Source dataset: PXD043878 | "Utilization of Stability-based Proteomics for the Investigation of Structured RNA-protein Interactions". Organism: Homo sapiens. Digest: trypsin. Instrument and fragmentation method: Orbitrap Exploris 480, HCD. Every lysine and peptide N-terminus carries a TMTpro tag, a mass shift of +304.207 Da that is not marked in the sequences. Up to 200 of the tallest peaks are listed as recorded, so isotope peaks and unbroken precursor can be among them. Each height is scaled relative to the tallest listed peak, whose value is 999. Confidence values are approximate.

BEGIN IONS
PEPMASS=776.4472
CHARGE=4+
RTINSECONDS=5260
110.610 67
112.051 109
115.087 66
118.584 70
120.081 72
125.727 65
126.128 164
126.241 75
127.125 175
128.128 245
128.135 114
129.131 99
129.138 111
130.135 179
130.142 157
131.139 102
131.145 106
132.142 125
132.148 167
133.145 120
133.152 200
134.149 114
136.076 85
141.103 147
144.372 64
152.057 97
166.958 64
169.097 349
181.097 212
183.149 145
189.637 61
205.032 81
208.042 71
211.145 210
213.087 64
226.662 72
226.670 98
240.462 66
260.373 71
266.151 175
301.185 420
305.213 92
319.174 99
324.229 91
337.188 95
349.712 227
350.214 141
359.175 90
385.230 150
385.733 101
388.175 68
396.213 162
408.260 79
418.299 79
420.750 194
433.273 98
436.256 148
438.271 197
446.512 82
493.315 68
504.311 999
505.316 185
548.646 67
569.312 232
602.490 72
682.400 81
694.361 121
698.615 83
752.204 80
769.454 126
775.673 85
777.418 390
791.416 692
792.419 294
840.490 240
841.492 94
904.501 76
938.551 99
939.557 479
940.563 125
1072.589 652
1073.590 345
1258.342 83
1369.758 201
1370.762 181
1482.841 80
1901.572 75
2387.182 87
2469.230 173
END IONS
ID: AGAPPAAVPIINMILPTVPALPGPGPGPGR
Assignment confidence: 90%
Could also be: none close
Modifications: only the fixed ones
Formula: C137[13C]7H237N35[15N]2O36S
Calculated monoisotopic mass: 3101.7748 Da
Precursor error: -4.9 ppm
Intensity explained: 68%
Species: Homo sapiens
Observed mass: 3101.760 Da
Fragment annotation: 126.13 tag reporter; 127.13 tag reporter; 128.13 tag reporter; 128.14 tag reporter; 129.13 tag reporter; 129.14 tag reporter; 130.14 tag reporter; 130.14 tag reporter; 131.14 tag reporter; 131.15 tag reporter; 132.14 tag reporter; 132.15 tag reporter; 133.15 tag reporter; 133.15 tag reporter; 134.15 tag reporter; 141.10 AP-CO internal; 169.10 AP internal; 183.15 PI-CO internal; 211.15 PI internal; 266.15 APP internal; 305.21 intact tag; 319.17 y(7)(2+); 324.23 PII internal; 337.19 APPA internal; 359.18 INM internal; 396.21 y(9)(2+); 433.27 b(2); 436.26 PPAAV internal; 438.27 PIIN internal; 504.31 b(3); 505.32 b(3) isotope; 569.31 PIINM internal; 682.40 PIINMI internal; 694.36 y(8); 769.45 b(6); 791.42 y(9); 792.42 y(9) isotope; 840.49 b(7); 841.49 b(7) isotope; 904.50 y(10); 939.56 b(8); 940.56 b(8) isotope; 1072.59 y(12); 1073.59 y(12) isotope; 1369.76 y(15); 1370.76 y(15) isotope; 1482.84 y(16)